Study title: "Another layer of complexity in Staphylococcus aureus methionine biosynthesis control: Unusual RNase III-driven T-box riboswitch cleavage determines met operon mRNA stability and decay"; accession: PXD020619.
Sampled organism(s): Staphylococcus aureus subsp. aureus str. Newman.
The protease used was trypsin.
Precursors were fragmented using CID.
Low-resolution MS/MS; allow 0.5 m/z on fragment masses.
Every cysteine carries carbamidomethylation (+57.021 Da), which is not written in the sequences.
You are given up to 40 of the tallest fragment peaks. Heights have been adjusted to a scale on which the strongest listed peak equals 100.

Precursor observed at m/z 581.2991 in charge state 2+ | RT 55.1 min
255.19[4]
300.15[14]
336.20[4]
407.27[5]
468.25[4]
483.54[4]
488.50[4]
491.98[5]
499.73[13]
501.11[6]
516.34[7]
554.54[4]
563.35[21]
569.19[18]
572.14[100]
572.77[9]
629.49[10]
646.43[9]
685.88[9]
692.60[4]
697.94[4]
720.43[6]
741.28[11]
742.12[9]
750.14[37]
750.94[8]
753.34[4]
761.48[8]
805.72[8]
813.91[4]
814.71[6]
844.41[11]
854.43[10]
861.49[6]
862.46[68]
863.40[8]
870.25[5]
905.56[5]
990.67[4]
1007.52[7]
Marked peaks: y5 (646.43), y6 +D (761.48), y7 +T (862.46), y8++ +K[Label:13C(6)15N(2)] (499.73), b2 +YK[Label:13C(6)15N(2)] (300.15), b4 +TD (516.34), b8 (1007.52), y7-H2O (844.41), p-H2O++ (572.14), y7 13C (863.40)
Suggested sequence: YK[Label:13C(6)15N(2)]TDASFWK[Label:13C(6)15N(2)] (prob. 0.99)
Error: -0.1 ppm
Intensity explained: 51%
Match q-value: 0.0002
Observed mass: 1160.584 Da
Residues whose order the peaks leave open: A5-W8